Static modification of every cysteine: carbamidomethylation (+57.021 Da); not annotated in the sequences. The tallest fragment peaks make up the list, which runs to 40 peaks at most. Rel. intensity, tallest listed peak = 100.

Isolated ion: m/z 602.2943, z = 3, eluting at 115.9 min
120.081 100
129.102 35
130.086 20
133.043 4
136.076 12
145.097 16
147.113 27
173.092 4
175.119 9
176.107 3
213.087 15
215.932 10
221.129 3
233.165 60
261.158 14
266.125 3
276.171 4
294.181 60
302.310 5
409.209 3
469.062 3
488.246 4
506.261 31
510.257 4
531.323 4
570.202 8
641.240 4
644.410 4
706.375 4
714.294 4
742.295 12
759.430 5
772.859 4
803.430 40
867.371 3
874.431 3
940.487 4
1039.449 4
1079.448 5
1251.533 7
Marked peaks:
y1: 147.113
y2: 294.181
y3: 409.209
y4: 506.261
y6: 706.375
y7: 803.430
y8: 940.487
y14^2: 772.859
b2: 261.158
y1-18: 129.102
y1-17: 130.086
y2-18: 276.171
y4-18: 488.246
a2: 233.165
TA-28 internal: 145.097
TA internal: 173.092
PD internal: 213.087
QH internal: 266.125
PSLPD internal: 510.257
imm. F: 120.081
imm. C(cam): 133.043
Call: LFTASCGQHPSLPDFK
How sure: confident
PTMs: only the fixed ones
Calculated mass: 1803.8614 Da
Share of listed intensity explained: 81%
Bonds covered: 8 of 15
Source protein: Mucin-2 (Fcgbpl1, E9PVG8)
Protein's organism: Mus musculus
Measured neutral mass: 1803.861 Da
Residues the ladder does not order: L1-F2, T3-Q8, S11-L12

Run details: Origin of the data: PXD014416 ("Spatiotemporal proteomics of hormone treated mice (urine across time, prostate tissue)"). The material is from Mus musculus. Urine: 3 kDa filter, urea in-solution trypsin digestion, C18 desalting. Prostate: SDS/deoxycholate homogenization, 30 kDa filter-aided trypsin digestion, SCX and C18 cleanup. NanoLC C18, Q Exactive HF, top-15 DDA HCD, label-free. Sample details: material: prostate; treatment: untreated; time: 8 weeks. The proteins were cleaved with trypsin. Peptide fragmentation: HCD.